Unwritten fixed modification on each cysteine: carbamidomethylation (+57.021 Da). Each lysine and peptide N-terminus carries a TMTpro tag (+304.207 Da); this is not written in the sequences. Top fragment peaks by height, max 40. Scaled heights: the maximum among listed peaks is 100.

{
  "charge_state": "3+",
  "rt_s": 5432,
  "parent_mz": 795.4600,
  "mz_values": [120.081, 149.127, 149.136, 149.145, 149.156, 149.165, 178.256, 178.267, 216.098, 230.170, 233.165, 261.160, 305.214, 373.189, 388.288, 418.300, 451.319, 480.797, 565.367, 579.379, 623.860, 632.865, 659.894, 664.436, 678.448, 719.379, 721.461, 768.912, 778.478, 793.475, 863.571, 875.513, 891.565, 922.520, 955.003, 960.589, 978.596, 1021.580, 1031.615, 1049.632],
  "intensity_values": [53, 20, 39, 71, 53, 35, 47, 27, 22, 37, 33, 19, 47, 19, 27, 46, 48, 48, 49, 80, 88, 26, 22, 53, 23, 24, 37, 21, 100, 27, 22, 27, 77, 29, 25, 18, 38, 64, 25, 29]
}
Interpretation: IFVGGLSANTVVEDVKQ (confidence 0.99)
Theoretical neutral mass: 2383.3608 Da; Precursor mass error: -1.1 ppm; Backbone bonds with an ion: 13 of 16; Observed mass: 2383.358 Da; Order taken from the database: N9-V11, K16-Q17
What each peak is: 778.478 [b5], 579.379 [y2], 891.565 [b6], 1021.580 [y6], 664.436 [b3], 120.081 [F immonium], 565.367 [b2], 305.214 [whole tag], 418.300 [b1], 978.596 [b7], 721.461 [b4], 1049.632 [b8], 922.520 [y5], 793.475 [y4], 1031.615 [b8-18], 678.448 [y3], 216.098 [NT internal], 863.571 [a6], 960.589 [b7-18]

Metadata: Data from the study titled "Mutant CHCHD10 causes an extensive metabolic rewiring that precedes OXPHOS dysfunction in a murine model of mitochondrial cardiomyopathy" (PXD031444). Origin (species): Mus musculus. Conditions of this sample: material: heart. Protease for the digest: trypsin. Fragmentation: HCD; instrument: Orbitrap Fusion Lumos.